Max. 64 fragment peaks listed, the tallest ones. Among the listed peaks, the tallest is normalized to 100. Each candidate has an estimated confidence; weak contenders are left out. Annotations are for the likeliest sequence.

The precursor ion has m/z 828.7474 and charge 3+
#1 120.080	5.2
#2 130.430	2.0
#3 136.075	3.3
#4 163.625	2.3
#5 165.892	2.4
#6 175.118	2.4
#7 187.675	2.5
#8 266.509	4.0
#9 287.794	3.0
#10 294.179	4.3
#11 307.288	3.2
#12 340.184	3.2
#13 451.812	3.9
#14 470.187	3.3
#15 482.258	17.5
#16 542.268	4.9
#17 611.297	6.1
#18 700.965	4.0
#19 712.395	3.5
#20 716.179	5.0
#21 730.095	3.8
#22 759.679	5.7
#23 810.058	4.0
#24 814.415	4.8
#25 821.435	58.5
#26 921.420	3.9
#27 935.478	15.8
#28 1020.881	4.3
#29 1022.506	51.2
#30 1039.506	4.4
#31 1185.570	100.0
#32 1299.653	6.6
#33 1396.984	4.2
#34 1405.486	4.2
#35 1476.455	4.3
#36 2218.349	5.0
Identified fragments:
ion	m/z
y2 +FK	294.179
y4 +TS	482.258
y5 +E	611.297
y7 +PI	821.435
y8 +N	935.478
y9 +S	1022.506
y10 +Y	1185.570
b11	1039.506
b13 +FI	1299.653
int(PIE)	340.184
imm F	120.080
imm Y	136.075
Best candidate: GKTPLDPDASGFIYSNPIETSFK (prob. 90%)
Modified residues: none
Monoisotopic mass: 2483.2220 Da
Precursor error: -0.7 ppm
Explained intensity: 75%
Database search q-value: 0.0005
Measured neutral mass: 2483.220 Da
Order taken from the database: G1-G11, F12-I13, P17-I18, T20-S21, F22-K23

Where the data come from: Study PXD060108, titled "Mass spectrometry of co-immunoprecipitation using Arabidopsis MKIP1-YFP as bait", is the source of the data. In terms of species, the sample is from Arabidopsis thaliana. Soluble leaf proteins immunoprecipitated with anti-YFP µMACS beads; TCA precipitation, microwave trypsin digestion, optional Phoenix cleanup; nanoAcquity C18 90-min gradient, Q Exactive DDA top12 HCD; MaxQuant. The sample: strain: Col-0; extract: anti-YFP co-immunoprecipitate. Protein cleavage by trypsin. Measured on Q Exactive. Processing: isotope clusters collapsed and converted to charge 1; other peaks left as measured.